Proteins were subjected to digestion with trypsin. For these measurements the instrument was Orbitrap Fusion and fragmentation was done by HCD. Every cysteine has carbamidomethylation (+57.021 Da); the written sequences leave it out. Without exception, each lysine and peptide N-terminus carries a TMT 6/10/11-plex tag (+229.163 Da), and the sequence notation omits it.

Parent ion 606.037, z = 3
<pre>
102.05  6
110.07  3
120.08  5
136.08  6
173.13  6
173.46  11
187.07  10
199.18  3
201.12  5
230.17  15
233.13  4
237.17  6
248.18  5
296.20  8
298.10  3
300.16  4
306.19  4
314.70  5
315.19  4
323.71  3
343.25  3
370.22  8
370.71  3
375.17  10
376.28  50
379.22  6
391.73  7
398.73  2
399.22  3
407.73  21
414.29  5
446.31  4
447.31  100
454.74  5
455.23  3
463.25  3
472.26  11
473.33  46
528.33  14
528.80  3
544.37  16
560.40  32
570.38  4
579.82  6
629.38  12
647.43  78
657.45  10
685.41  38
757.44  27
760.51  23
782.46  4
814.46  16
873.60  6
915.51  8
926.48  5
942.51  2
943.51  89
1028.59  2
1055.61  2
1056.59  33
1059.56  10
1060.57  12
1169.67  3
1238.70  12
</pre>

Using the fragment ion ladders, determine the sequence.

Precursor m/z = 606.037, charge = 3+, neutral mass = 1815.089 Da.

y ions read from the C-terminal end; the starting point is water plus a proton (19.018):
y1 376.28: +357.26 = K(+229.16)
y2 447.31: +71.03 = A
y3 560.40: +113.09 = L/I
y4 647.43: +87.03 = S
y5 760.51: +113.08 = L/I
y6 873.60: +113.09 = L/I
End of the y ladder to MH+: 942.50 = a stretch that the mass alone does not identify

b ions in order from the N-terminus, measured from a proton (1.007):
b1 343.25: +342.24 = L/I with the terminal +229.16
b2 414.29: +71.04 = A
b3 528.33: +114.04 = N
b4 629.38: +101.05 = T
b5 757.44: +128.06 = Q
b6 814.46: +57.02 = G
b7 943.51: +129.05 = E
b8 1056.59: +113.08 = L/I
b9 1169.67: +113.08 = L/I

The assignment is LANTQGELLSIAK, and calculation gives its mass as 1815.087 Da. Caveat: nothing in these steps tells L from I.

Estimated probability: 99%
Fragment matches: 447.31: y_2, 943.51: b_7, 647.43: y_4, 376.28: y_1, 1056.59: b_8, 560.40: y_3, 757.44: b_5, 760.51: y_5, 814.46: b_6, 230.17: tag ion, 528.33: b_3, 1238.70: b_10-H2O, 629.38: b_4, 187.07: int(GE), 915.51: a_7, 173.13: int(LS-CO), 102.05: imm. E, 873.60: y_6, 201.12: int(LS), 926.48: b_7-NH3, 414.29: b_2, 300.16: int(GEL), 1169.67: b_9, 343.25: b_1, 1028.59: a_8